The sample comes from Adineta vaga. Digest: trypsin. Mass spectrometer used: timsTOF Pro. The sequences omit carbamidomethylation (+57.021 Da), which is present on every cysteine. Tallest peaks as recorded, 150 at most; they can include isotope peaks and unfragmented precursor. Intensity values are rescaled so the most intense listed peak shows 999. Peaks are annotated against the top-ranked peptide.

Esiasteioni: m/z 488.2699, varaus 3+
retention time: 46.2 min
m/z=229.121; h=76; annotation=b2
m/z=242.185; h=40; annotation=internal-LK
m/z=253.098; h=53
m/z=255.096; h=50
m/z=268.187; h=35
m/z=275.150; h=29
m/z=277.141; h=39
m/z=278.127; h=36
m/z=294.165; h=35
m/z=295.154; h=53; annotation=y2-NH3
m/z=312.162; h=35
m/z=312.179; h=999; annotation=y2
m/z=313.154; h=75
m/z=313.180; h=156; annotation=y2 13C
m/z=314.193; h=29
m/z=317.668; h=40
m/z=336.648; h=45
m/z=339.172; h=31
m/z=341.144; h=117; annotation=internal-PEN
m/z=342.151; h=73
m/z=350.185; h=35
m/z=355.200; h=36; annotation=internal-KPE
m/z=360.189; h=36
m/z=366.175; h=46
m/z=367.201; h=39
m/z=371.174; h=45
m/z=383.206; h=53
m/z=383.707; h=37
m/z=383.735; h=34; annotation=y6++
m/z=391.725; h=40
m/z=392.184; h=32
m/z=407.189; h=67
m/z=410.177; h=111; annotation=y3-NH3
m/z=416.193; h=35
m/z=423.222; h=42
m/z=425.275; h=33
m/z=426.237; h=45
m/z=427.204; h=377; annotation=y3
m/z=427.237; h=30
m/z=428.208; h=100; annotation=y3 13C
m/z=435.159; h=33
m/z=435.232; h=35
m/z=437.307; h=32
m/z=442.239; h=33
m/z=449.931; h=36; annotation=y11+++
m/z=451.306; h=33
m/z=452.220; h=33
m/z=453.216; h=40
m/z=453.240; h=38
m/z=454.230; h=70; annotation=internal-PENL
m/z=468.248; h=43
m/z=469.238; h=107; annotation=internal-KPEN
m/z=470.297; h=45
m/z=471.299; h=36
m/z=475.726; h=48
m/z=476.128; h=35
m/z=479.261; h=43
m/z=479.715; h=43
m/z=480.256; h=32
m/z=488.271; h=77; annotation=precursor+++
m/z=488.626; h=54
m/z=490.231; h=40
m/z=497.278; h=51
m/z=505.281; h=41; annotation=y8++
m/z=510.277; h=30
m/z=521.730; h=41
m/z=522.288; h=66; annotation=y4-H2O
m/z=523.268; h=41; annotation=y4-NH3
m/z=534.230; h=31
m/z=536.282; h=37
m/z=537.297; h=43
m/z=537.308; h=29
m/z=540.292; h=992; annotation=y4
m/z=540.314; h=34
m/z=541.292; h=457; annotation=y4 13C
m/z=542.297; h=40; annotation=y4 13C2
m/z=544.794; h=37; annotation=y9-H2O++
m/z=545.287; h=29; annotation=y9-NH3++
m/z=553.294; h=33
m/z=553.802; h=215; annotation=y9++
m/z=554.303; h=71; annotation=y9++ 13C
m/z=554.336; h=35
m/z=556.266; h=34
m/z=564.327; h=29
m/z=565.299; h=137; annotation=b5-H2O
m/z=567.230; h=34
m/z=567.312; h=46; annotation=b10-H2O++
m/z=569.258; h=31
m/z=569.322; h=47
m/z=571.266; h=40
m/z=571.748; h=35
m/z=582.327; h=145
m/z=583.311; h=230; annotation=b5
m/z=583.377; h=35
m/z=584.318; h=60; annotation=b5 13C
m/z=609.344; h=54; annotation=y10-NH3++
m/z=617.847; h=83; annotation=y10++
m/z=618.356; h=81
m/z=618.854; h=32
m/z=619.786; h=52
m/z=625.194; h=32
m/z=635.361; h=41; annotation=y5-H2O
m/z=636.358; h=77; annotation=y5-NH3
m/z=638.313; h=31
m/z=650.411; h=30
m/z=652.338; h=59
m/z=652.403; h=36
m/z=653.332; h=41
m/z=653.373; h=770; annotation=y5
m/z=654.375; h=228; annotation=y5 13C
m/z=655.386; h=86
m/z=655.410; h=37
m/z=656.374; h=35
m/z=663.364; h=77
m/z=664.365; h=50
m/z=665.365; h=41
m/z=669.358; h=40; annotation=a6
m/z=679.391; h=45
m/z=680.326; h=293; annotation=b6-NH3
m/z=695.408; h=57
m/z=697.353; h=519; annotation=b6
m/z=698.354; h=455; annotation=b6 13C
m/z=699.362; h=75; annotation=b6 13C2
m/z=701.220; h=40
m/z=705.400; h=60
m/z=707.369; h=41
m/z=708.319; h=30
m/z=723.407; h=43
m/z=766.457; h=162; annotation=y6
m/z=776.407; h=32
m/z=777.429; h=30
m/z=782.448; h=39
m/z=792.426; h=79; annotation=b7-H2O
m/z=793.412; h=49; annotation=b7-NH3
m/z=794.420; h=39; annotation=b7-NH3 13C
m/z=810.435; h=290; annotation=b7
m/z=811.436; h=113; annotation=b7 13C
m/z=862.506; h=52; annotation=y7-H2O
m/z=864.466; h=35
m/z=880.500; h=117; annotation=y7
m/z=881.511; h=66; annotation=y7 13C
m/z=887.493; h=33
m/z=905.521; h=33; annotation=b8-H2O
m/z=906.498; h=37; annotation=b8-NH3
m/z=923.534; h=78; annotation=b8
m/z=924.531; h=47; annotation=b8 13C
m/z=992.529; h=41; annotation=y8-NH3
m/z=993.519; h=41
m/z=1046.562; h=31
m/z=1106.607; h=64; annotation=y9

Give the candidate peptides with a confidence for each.
DLKPENLLIDRH (prob. 99%)